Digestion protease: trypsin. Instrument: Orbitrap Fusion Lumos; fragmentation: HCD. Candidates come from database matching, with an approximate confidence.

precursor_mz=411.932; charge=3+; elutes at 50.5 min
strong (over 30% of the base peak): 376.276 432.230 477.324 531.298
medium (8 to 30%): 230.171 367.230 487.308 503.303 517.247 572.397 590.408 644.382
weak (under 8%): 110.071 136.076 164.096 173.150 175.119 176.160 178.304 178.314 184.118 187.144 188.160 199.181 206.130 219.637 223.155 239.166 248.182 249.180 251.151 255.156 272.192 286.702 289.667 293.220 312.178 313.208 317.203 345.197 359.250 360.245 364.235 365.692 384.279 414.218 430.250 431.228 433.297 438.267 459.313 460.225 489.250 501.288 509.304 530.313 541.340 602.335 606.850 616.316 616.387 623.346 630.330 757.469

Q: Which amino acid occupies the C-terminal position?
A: Residue: lysine (K).

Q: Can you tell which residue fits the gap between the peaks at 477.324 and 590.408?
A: Difference 113.084, in line with leucine or isoleucine (L/I) (residue mass 113.084).

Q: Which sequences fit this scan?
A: (+229.16)-SDVILTK(+229.16), 99%

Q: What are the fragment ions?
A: [(376.28, "y1+ +K(+229.16)"), (477.32, "y2+ +T"), (239.17, "y2++"), (590.41, "y3+ +L"), (317.20, "b1+ +(+229.16)-S"), (432.23, "b2+ +D"), (531.30, "b3+ +V"), (644.38, "b4+ +I"), (757.47, "b5+ +L"), (359.25, "y1-NH3+"), (459.31, "y2-H2O+"), (572.40, "y3-H2O+"), (286.70, "y3-H2O++"), (414.22, "b2-H2O+"), (503.30, "a3+"), (616.39, "a4+"), (230.17, "whole tag")]

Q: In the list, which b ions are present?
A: b1, b2, b3, b4 and b5.

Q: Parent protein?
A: Patellin-1 (PATL1, Q56WK6), residues 255 to 261 (other genes whose proteins hold it: 3).

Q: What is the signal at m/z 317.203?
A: The peak at m/z 317.203 comes from b1+, that is, the first residue (S), charge 1+.

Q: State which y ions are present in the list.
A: y1, y2 and y3.